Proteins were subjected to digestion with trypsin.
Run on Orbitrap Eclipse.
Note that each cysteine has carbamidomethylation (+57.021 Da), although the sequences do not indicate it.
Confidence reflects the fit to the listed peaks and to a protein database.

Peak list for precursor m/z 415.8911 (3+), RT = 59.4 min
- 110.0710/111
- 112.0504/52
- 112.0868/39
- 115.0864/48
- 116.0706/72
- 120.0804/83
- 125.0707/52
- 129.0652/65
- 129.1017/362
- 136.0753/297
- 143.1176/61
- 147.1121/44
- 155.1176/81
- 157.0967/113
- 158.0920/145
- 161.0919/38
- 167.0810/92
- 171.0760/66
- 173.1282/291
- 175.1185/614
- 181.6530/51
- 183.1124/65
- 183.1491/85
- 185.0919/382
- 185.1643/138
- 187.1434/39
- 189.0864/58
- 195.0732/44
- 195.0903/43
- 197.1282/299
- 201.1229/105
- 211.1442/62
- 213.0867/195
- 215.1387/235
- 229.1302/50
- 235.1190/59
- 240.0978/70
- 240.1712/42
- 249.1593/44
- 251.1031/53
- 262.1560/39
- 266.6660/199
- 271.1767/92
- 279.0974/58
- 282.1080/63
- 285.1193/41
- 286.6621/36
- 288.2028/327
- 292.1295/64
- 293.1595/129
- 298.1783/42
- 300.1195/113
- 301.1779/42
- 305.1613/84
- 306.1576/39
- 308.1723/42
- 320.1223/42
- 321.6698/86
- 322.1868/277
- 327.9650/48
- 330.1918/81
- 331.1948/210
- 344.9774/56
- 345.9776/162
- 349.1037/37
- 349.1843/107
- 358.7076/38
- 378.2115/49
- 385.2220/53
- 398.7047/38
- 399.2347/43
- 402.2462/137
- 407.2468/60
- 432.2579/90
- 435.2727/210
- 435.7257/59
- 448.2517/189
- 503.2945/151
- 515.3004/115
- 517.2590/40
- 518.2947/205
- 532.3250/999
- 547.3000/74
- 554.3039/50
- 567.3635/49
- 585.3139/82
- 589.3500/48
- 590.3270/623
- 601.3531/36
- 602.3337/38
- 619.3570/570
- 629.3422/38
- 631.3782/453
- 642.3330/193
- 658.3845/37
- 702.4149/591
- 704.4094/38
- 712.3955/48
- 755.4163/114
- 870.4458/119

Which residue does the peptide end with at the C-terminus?
R (arginine).

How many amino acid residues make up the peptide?
11 amino acid residues.

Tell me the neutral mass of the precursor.
It is 1244.651 Da, since (m/z − 1.00728) × 3 gives that value.

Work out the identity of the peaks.
175.1185 is y1, 349.1843 is y3, 448.2517 is y4, 585.3139 is y5, 293.1595 is y5^2, 642.3330 is y6, 321.6698 is y6^2, 755.4163 is y7, 378.2115 is y7^2, 870.4458 is y8, 435.7257 is y8^2, 517.2590 is y9^2, 158.0920 is y1-17, 185.1643 is a2, 110.0710 is H immonium, 112.0868 is R-17 immonium, 136.0753 is Y immonium

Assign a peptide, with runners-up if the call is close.
VLYDLGHVSSR
Conf.: confident, 99%
Apparently also in the isolation window: DPSPLFR, 2+, precursor 416.22. Ions: 213.0867 is b2, 300.1195 is b3, 322.1868 is y2, 435.2727 is y3, 532.3250 is y4, 619.3570 is y5